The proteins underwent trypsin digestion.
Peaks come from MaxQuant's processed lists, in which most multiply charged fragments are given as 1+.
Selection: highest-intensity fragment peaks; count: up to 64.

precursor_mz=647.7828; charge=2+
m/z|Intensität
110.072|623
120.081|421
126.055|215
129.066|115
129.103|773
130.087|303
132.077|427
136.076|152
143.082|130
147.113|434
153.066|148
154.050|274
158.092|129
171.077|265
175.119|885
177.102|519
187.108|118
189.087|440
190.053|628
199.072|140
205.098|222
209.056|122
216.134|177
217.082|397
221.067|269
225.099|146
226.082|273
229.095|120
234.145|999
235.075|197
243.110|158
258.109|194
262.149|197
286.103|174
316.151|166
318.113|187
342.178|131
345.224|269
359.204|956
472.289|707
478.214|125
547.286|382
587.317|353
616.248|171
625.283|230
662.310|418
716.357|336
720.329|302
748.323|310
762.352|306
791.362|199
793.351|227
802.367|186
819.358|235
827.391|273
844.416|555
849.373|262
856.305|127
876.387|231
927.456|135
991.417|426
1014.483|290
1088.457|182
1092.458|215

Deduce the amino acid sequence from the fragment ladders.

Precursor at m/z 647.7828 and 2+, hence neutral mass 1293.551 Da.

The y series is read from the C-terminus and starts from water plus a proton (19.018):
y1 175.119: +156.101 = R
y2 262.149: +87.030 = S
y3 359.204: +97.055 = P
y4 472.289: +113.085 = L/I
y5 587.317: +115.028 = D
y6 716.357: +129.040 = E
y7 844.416: +128.059 = Q
Intact peptide (MH+) less the final y ion: 450.14 = an unresolved gap

Combined: (450.14 Da)QEDLPSR. These steps give only the mass of each gap. Read L as L or I.

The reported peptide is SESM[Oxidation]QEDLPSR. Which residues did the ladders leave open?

450.14 Da is SESM[Oxidation], whose residues add up to 450.142.
Its calculated mass is 1293.551 Da, and the precursor gives 1293.551.

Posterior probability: 99%
Peak identities: 175.119 (y1), 262.149 (y2), 359.204 (y3), 472.289 (y4), 587.317 (y5), 716.357 (y6), 844.416 (y7), 217.082 (b2), 158.092 (y1-NH3), 342.178 (y3-NH3), 827.391 (y7-NH3), 927.456 (y8-CH4SO), 1014.483 (y9-CH4SO), 199.072 (b2-H2O), 286.103 (b3-H2O), 189.087 (a2)